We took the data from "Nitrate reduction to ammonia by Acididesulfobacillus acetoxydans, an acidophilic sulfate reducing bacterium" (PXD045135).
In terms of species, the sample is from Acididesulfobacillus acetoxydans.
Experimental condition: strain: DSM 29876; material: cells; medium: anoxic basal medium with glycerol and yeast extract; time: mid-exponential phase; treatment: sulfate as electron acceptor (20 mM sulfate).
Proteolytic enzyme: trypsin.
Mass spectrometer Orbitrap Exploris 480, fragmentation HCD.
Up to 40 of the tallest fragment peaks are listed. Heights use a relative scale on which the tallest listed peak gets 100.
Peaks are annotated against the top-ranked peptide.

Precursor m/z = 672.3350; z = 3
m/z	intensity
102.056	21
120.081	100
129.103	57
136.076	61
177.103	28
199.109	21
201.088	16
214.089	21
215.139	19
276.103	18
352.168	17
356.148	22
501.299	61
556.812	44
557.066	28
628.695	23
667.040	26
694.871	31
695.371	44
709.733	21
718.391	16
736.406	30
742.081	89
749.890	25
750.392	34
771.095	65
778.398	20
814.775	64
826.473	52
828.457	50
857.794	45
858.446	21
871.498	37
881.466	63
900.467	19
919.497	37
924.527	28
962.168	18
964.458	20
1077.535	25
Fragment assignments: 120.081 is F immonium; 177.103 is a2+; 352.168 is b3+; 694.871 is y12++; 695.371 is y12++ isotope; 749.890 is y13-H2O++; 750.392 is y13-NH3++; 778.398 is y6+; 964.458 is y8+; 1077.535 is y9+
Candidate: GFFM(+15.99)QPTILADVDNKM(+15.99)R [0.90]
Chemical formula: C88H139N23O27S2
Precursor error: +8.9 ppm
Backbone bonds with an ion: 5 of 16
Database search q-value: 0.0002
Protein: Aldehyde dehydrogenase B (DEACI_0771, A0A8S0WW96)
Location: 366-382
Taxon: Acididesulfobacillus acetoxydans
Measured neutral mass: 2013.983 Da
Residues the ladder does not order: G1-F3, M4-Q5, P6-I8, A10-D11, V12-R17